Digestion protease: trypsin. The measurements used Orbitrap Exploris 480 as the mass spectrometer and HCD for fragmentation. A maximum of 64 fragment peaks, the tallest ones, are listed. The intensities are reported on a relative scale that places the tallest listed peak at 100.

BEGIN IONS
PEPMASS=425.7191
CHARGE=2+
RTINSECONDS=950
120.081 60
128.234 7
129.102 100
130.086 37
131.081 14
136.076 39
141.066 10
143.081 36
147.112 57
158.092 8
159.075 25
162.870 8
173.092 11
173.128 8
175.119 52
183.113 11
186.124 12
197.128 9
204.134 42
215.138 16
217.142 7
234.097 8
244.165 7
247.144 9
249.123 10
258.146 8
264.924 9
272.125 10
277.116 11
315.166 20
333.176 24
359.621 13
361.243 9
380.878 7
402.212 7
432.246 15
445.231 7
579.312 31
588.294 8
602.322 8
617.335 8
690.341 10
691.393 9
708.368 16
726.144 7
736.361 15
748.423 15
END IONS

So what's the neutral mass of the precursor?
849.424 Da = 2 × (m/z − 1.00728).

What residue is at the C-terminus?
Lysine [K].

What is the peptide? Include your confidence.
AAEFVEGK
Reliability: firm

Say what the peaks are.
120.081 F immonium; 129.102 y1-18; 130.086 y1-17; 143.081 b2; 147.112 y1; 186.124 y2-18; 204.134 y2; 247.144 int FV; 249.123 int EF-28; 272.125 b3; 277.116 int EF; 315.166 y3-18; 333.176 y3; 432.246 y4; 579.312 y5; 690.341 y6-18

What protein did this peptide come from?
Protein COLD-REGULATED 15B, chloroplastic (COR15B, Q9SIN5), residues 124 to 131; number of other genes with the same peptide: 1.

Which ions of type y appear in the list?
y1, y2, y3, y4 and y5.